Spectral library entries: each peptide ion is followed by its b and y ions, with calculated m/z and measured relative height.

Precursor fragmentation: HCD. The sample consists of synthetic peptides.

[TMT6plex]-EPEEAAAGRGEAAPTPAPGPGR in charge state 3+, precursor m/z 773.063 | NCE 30
175.12 5 y1
326.18 4 y7++
329.19 2 y3
359.21 49 b1
425.23 3 y9++
460.75 1 y10++
483.27 10 y5
570.80 17 b9++
585.31 6 b3
599.31 2 b10++
651.36 10 y7
663.83 18 b11++
695.86 1 y15++
699.35 5 b12++
714.35 13 b4
731.38 4 y16++
734.87 14 b13++
752.40 2 y8
766.90 2 y17++
785.39 4 b5
802.42 25 y18++
833.92 16 b15++
849.46 22 y9
856.42 7 b6
866.94 15 y19++
882.44 2 b16++
917.96 38 b17++
920.49 6 y10
927.46 8 b7
931.46 2 y20++
979.99 100 y21++
984.48 3 b8
991.53 12 y11
995.00 7 b19++
1072.03 8 b21++
1177.60 11 y13

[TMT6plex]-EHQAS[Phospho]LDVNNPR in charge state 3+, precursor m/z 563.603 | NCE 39
175.12 36 y1
248.64 20 b2++
272.17 30 y2
312.67 56 b3++
348.19 12 b4++
359.21 50 b1
386.21 12 y3
496.27 100 b2
500.26 38 y4
599.33 47 y5
624.33 16 b3
695.37 5 b4
714.35 45 y6
827.44 10 y7

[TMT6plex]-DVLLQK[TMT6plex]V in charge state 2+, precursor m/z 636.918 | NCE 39
345.20 100 b1
444.27 68 b2
475.34 31 y2
557.35 73 b3
578.38 14 b6++
603.40 30 y3
670.43 39 b4
716.49 24 y4
798.49 20 b5
829.57 16 y5
928.64 11 y6

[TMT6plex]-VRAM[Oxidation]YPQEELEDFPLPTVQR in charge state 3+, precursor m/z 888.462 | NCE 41
175.12 48 y1
243.17 9 b2++
278.69 6 b3++
300.68 11 y5++
303.18 12 y2
329.24 12 b1
352.21 7 b4++
402.25 18 y3
433.74 4 b5++
482.27 7 b6++
485.34 8 b2
503.29 14 y4
546.30 11 b7++
600.35 98 y5
610.82 21 b8++
675.34 24 b9++
703.41 3 b4
713.43 17 y6
731.88 7 b10++
796.40 3 b11++
810.48 100 y7
853.92 16 b12++
866.48 3 b5
957.55 69 y8
1072.58 16 y9
1201.62 11 y10
1314.71 6 y11

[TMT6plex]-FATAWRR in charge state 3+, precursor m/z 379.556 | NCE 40
166.11 1 y2++
175.12 100 y1
259.15 2 y3++
294.67 4 y4++
331.22 3 y2
345.20 4 y5++
377.24 83 b1
380.71 7 y6++
448.28 51 b2
517.30 2 y3
549.32 23 b3
588.34 2 y4
620.36 6 b4
689.38 3 y5
760.42 3 y6

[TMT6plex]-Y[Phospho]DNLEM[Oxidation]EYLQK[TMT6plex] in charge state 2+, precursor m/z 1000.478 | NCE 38
376.28 100 y1
473.20 35 b1
504.33 71 y2
588.23 91 b2
617.42 45 y3
702.27 53 b3
780.48 40 y4
815.35 41 b4
909.52 23 y5
944.40 59 b5
1091.43 3 b6
1220.47 7 b7
1383.54 4 b8
1496.62 3 b9

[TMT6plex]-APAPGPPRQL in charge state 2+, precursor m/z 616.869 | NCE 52
132.10 3 y1
260.16 6 y2
301.21 100 b1
305.69 2 y5++
398.26 23 b2
416.26 3 y3
469.30 68 b3
487.29 2 b8++
513.31 10 y4
551.32 1 b9++
566.35 4 b4
610.37 10 y5
623.37 44 b5
667.39 11 y6
764.44 12 y7
835.48 5 y8
932.53 7 y9

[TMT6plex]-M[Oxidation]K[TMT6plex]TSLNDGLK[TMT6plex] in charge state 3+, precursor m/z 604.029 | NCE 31
367.74 7 b2++
376.28 34 y1
377.21 3 b1
418.26 5 b3++
461.78 15 b4++
489.36 8 y2
518.32 16 b5++
546.38 100 y3
575.34 18 b6++
632.85 64 b7++
661.41 20 y4
717.44 25 y9++
775.45 26 y5
888.54 11 y6
975.57 13 y7
1076.61 5 y8

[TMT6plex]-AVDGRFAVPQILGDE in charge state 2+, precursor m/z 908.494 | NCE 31
148.06 6 y1
263.09 10 y2
301.21 20 b1
320.11 8 y3
400.28 12 b2
433.19 14 y4
473.77 6 b7++
515.30 86 b3
523.30 23 b8++
546.28 9 y5
571.83 7 b9++
572.32 4 b4
635.86 66 b10++
674.34 1 y6
692.40 88 b11++
728.43 5 b5
748.94 90 b12++
771.39 49 y7
777.45 27 b13++
834.97 100 b14++
870.46 3 y8
875.49 2 b6
946.53 6 b7
1045.60 39 b8
1270.71 4 b10
1301.68 14 y12
1383.79 2 b11
1416.71 2 y13
1515.78 1 y14

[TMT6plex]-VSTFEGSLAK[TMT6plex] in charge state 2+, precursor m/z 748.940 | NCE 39
329.24 100 b1
376.28 90 y1
416.27 51 b2
447.31 63 y2
517.32 41 b3
560.40 28 y3
647.43 19 y4
664.39 27 b4
704.45 64 y5
793.43 42 b5
833.49 30 y6
850.45 18 b6
937.48 36 b7
980.56 22 y7
1050.57 20 b8
1081.61 15 y8
1121.60 17 b9
1168.64 48 y9

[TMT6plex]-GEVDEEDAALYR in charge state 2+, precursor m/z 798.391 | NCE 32
175.12 35 y1
287.19 6 b1
338.18 6 y2
416.23 25 b2
451.27 4 y3
515.30 14 b3
522.30 5 y4
593.34 100 y5
630.33 49 b4
708.37 13 y6
759.37 18 b5
837.41 10 y7
888.41 13 b6
966.45 39 y8
1003.44 71 b7
1074.48 16 b8
1081.48 12 y9
1145.52 36 b9
1180.55 13 y10
1258.60 19 b10
1309.59 5 y11
1421.66 12 b11

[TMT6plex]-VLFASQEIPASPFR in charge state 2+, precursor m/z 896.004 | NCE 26
175.12 15 y1
329.24 83 b1
419.24 21 y3
442.32 59 b2
506.27 10 y4
577.31 3 y5
589.39 47 b3
660.43 37 b4
674.36 100 y6
747.46 18 b5
787.45 52 y7
875.52 17 b6
916.49 17 y8
1004.56 55 b7
1044.55 15 y9
1117.65 87 b8
1131.58 35 y10
1202.62 39 y11
1349.68 47 y12
1372.77 15 b11
1462.77 58 y13

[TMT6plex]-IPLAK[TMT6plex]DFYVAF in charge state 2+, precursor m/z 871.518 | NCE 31
166.09 1 y1
237.12 2 y2
343.25 97 b1
440.31 2 b2
491.35 5 b5++
548.86 47 b6++
553.39 4 b3
622.39 23 b7++
624.43 3 b4
700.39 9 y10++
703.93 77 b8++
753.46 86 b9++
788.98 60 b10++
1096.71 2 b6
1118.61 5 y7
1189.65 6 y8
1302.73 3 y9
1399.78 100 y10
1406.84 2 b8

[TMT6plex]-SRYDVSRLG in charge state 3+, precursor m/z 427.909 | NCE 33
189.12 7 y2
237.16 19 b2++
266.17 1 y5++
317.20 3 b1
318.69 2 b3++
345.22 4 y3
376.20 100 b4++
405.21 1 y7++
425.73 12 b5++
432.26 45 y4
469.25 12 b6++
483.26 1 y8++
531.32 54 y5
646.35 13 y6
809.42 5 y7